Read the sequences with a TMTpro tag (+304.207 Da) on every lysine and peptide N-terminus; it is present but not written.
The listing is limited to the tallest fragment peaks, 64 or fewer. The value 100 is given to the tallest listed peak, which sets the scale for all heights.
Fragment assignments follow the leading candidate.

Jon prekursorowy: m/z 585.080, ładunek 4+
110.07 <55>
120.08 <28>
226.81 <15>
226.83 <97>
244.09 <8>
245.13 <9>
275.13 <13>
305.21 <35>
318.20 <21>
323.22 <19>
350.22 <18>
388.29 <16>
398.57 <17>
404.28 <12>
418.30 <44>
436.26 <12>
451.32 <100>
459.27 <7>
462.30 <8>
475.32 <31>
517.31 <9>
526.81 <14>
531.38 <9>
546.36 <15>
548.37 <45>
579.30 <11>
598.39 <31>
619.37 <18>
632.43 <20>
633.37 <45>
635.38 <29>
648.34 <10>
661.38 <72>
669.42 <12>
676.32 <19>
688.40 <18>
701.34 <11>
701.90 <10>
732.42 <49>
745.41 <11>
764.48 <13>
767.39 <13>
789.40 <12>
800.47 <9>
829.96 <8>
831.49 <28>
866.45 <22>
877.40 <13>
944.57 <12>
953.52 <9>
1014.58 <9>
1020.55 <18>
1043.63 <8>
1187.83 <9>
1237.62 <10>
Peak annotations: 110.07 = imm H; 120.08 = imm F; 244.09 = internal GAD; 275.13 = internal HH; 305.21 = intact tag; 350.22 = internal IVH; 418.30 = b(1); 451.32 = y(1); 475.32 = b(2); 546.36 = b(3); 579.30 = y(6)(2+); 635.38 = y(2)-H2O; 661.38 = b(4); 732.42 = b(5); 800.47 = y(3); 831.49 = b(6); 944.57 = b(7); 1020.55 = y(5); 1043.63 = b(8)
Interpretation: LGADAVIVHHGYFW(ox)K, likely

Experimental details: Proteolytic enzyme: trypsin. Note that the instrument was Orbitrap Fusion Lumos.